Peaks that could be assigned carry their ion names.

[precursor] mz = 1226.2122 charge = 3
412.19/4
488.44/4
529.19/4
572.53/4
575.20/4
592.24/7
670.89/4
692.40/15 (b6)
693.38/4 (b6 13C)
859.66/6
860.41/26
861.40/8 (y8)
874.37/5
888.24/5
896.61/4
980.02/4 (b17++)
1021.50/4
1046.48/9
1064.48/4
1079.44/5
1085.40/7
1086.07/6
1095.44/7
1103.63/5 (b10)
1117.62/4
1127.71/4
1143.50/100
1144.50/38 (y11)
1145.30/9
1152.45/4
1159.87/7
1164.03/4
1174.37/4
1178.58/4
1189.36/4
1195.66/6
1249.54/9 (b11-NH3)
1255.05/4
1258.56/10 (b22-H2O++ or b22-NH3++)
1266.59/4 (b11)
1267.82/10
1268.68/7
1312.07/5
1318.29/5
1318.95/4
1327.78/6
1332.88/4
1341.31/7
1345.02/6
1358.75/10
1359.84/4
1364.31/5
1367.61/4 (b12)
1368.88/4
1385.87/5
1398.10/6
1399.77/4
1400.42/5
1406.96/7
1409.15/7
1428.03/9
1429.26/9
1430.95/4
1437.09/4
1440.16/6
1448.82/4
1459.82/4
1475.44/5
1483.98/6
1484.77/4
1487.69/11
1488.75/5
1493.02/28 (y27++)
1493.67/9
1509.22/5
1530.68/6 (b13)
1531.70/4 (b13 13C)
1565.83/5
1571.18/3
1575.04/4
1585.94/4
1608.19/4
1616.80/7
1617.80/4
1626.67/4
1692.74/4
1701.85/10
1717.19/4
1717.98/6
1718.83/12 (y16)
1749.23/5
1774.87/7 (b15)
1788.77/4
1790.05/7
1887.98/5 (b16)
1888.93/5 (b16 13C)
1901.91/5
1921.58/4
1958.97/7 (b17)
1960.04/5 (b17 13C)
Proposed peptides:
- ADDKVYPGEQYTYMLLATEEQSPGEGDGN(-17.03)C(+57.02)VTR	60%
Precursor neutral mass: 3675.615 Da

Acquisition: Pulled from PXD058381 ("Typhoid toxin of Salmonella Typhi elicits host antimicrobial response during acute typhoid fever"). In terms of species, the sample is from Homo sapiens. The sample: material: blood plasma, immunodepleted of 14 abundant proteins. Enzyme: trypsin. Instrument used: LTQ Orbitrap Elite. Fragmentation used: CID. Fragment tolerance: 0.5 m/z.